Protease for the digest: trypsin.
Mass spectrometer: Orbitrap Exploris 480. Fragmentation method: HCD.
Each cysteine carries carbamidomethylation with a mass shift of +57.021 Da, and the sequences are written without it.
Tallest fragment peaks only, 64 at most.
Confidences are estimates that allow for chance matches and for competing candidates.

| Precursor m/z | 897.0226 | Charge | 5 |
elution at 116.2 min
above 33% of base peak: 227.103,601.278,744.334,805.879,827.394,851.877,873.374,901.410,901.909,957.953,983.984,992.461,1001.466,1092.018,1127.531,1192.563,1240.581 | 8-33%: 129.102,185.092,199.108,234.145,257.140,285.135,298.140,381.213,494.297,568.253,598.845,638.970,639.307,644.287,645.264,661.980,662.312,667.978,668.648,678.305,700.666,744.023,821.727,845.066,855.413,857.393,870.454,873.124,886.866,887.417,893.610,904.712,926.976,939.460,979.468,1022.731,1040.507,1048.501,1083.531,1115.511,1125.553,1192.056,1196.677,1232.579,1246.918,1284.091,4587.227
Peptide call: HFSSDAVPHPR(cit)FYCVLSPEASEDDLNRLDSVACDVLFSK 85%
Mods: citrullination on R11
Elemental formula: C196H294N52O65S2
Calculated monoisotopic mass: 4480.0740 Da
Precursor error: +0.6 ppm
Matched intensity: 71%
Bonds covered: 19 of 38
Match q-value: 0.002
Neutral mass: 4480.077 Da
Residues the ladder does not order: H1-F2, S3-A6, P8-R11, F12-C14, D23-L28, S30-V31, A32-V35, S38-K39
Peak labels:
* 129.102 = y1-H2O
* 185.092 = internal-SP
* 199.108 = internal-PE-CO
* 227.103 = internal-PE
* 234.145 = y2
* 257.140 = a2
* 285.135 = b2
* 298.140 = internal-PEA
* 381.213 = y3
* 494.297 = y4
* 568.253 = b14(3+)
* 601.278 = b15(3+)
* 638.970 = b16(3+)
* 639.307 = b16(3+) M+1
* 645.264 = b6
* 667.978 = b17(3+)
* 744.334 = b7
* 827.394 = y22(3+)
* 851.877 = b14(2+)
* 893.610 = precursor-NH3(5+)
* 901.410 = b15(2+)
* 901.909 = b15(2+) M+1
* 939.460 = y8
* 957.953 = b16(2+)
* 983.984 = y17(2+)
* 992.461 = b17-H2O(2+)
* 1001.466 = b17(2+)
* 1048.501 = y18(2+)
* 1092.018 = y19(2+)
* 1125.553 = y10
* 1127.531 = y20(2+)
* 1192.056 = y21(2+)
* 1192.563 = y21(2+) M+1
* 1232.579 = b11
* 1240.581 = y11
* 1284.091 = y23(2+)